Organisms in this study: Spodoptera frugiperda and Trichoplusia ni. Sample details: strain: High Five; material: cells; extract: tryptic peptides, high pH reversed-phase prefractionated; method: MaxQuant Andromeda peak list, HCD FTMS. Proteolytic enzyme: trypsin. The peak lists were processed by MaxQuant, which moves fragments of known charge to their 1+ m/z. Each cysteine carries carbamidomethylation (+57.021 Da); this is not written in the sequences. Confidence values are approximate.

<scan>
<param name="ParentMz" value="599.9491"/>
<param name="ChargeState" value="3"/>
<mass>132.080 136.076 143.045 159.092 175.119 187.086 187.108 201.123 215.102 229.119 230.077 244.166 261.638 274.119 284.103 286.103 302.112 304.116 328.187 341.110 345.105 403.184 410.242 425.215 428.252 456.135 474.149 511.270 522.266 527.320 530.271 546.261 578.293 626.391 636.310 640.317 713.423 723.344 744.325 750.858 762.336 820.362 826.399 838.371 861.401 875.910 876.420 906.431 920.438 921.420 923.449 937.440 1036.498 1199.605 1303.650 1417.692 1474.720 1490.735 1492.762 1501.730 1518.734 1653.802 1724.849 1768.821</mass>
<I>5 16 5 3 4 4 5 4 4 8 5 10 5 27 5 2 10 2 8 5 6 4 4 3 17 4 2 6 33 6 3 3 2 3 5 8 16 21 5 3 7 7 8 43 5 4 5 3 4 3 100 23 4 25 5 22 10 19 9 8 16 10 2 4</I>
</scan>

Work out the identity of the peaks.
mz,ion
175.12,y_1
425.22,y_3
522.27,y_4
261.64,y_4^2
636.31,y_5
723.34,y_6
838.37,y_7
937.44,y_8
1036.50,y_9
229.12,b_2
328.19,b_3
546.26,b_5
762.34,b_7
861.40,b_8
820.36,y_7-H2O
744.33,b_7-H2O
201.12,a_2
286.10,int SSE-H2O
304.12,int SSE
403.18,int SSEV
136.08,imm. Y

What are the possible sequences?
- IDVMSSEVVDSNPYSR, 0.99

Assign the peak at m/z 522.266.
The peak at m/z 522.266 is y_4: the last 4 residues (PYSR), charge 1+.

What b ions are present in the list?
b2, b3, b5, b7 and b8.

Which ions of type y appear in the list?
y1, y3, y4, y5, y6, y7, y8 and y9.

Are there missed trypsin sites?
No site was missed.